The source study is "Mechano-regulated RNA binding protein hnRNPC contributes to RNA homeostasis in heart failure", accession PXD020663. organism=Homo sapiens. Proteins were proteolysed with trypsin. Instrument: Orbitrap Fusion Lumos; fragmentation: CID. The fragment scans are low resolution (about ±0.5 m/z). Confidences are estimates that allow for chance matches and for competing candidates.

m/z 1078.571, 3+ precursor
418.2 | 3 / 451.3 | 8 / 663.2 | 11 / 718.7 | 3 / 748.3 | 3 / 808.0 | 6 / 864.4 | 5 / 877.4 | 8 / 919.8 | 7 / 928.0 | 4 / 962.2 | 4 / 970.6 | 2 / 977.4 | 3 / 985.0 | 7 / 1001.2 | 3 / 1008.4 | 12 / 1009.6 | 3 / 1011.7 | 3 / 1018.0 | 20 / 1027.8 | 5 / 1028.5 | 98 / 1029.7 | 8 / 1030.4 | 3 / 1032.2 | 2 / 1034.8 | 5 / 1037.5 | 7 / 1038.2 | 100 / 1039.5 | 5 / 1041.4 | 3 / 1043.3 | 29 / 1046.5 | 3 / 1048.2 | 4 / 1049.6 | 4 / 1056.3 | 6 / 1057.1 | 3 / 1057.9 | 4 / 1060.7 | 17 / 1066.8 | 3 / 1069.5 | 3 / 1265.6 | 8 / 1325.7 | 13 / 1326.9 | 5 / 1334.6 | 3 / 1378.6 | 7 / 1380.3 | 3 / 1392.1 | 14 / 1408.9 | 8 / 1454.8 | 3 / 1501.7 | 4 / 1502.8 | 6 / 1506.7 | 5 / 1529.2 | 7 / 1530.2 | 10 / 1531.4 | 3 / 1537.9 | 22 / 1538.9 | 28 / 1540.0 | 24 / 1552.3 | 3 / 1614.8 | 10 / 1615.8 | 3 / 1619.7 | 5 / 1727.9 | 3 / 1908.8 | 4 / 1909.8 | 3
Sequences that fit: {"[TMTpro]-IGGSEEMAWLQIC[Carbamidomethyl]EPTEK[TMTpro]DK[TMTpro]": "99%"}
Modifications: a TMTpro tag on the N-terminus, carbamidomethylation on C13, a TMTpro tag on K18 and a TMTpro tag on K20; Share of listed intensity explained: 26%; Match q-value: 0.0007; Organism: Homo sapiens; Precursor neutral mass: 3232.691 Da
Peaks accounted for: 451.3 y1 | 1325.7 y6 | 663.2 y6 2+ | 1454.8 y7 | 1614.8 y8 | 808.0 y8 2+ | 1727.9 y9 | 864.4 y9 2+ | 985.0 y11 2+ | 1380.3 y18 2+ | 1408.9 y19 2+ | 418.2 b1 | 748.3 b5 | 877.4 b6 | 1008.4 b7 | 1265.6 b9 | 1378.6 b10 | 1506.7 b11 | 1619.7 b12 | 1908.8 b14 | 1334.6 b18 2+ | 1392.1 b19 2+ | 1009.6 b7 isotope | 1326.9 y6 isotope | 1615.8 y8 isotope | 1909.8 b14 isotope